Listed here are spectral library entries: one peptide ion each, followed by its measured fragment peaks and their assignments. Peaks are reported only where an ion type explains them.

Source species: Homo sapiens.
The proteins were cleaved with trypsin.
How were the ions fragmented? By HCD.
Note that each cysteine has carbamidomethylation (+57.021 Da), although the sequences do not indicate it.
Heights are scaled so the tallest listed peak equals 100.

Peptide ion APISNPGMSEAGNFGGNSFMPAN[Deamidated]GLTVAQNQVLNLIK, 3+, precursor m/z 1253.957
260.196 21 y2
282.181 14 b3
284.123 13 PAN[Deamidated] internal
316.124 6 GGNS internal
341.145 22 PAN[Deamidated]G internal
341.219 9 QVL internal
373.283 13 y3
454.233 23 PAN[Deamidated]GL internal
465.250 22 b5-H2O
483.258 47 b5
487.326 33 y4
555.276 12 PAN[Deamidated]GLT internal
600.407 32 y5
637.331 13 b7
699.475 13 y6
751.354 5 b8-NH3
768.374 27 b8
827.528 10 y7
855.394 11 b9
897.513 25 y17++
941.589 28 y8
984.446 27 b10
1055.484 21 b11
1069.641 26 y9
1112.505 6 b12
1140.677 100 y10
1209.529 10 b13-NH3
1226.551 23 b13
1239.747 31 y11
1340.799 39 y12
1356.581 12 b14-NH3
1373.617 17 b14
1510.904 23 y14
1625.945 24 y15
1776.976 11 y17-NH3
1794.021 82 y17
1818.777 6 b19-NH3
1966.842 16 b20
Assignment confidence: 99%

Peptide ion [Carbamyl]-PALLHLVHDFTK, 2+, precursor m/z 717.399
120.081 5 imm. F
129.103 11 y1-H2O
130.086 4 y1-NH3
141.066 12 b1
147.113 11 y1
184.107 4 a2
212.102 74 b2
248.159 20 y2
251.150 6 LH internal
297.192 13 a3
325.186 52 b3
350.218 5 HLV internal
364.235 4 LLH internal
395.225 29 y3
438.269 12 b4
510.254 21 y4
520.286 17 b9++
555.309 15 y9++
575.330 20 b5
611.846 22 y10++
647.304 37 y5
688.413 11 b6
708.398 4 prec-H2O++
728.372 5 y6-H2O
746.381 43 y6
787.485 10 b7
841.452 4 y7-H2O
859.465 54 y7
924.539 5 b8
978.507 6 y8-H2O
996.530 100 y8
1039.563 12 b9
1109.605 34 y9
1222.682 12 y10
Assignment confidence: 99%

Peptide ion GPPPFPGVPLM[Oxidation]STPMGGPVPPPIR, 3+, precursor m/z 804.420
127.087 13 a2
155.082 16 b2
175.119 5 y1
201.106 12 PM-CO internal
229.100 4 PM internal
241.657 6 y4++
252.135 6 b3
286.121 10 PMG internal
288.203 11 y2
290.184 50 y5++
342.181 3 PPF internal
343.142 4 PMGG internal
358.179 25 PLM[Oxidation] internal
385.257 5 y3
439.235 5 PPPF internal
468.260 6 a5
482.309 16 y4
496.256 31 b5
539.267 13 PMGGPV internal
559.312 37 y11++
562.333 4 y5-NH3
579.363 100 y5
595.325 11 PPFPGV internal
611.327 6 PGVPLM[Oxidation] internal
650.333 6 b7
721.401 7 a8
731.386 4 b8-H2O
749.396 37 b8
775.480 36 y7
831.933 5 y16++
832.504 18 y8
889.528 60 y9
958.507 4 y19++
959.535 10 b10
960.539 11 b10 13C
1020.567 6 y10
1117.618 96 y11
1276.647 6 b13-H2O
1294.659 15 b13
Assignment confidence: 90%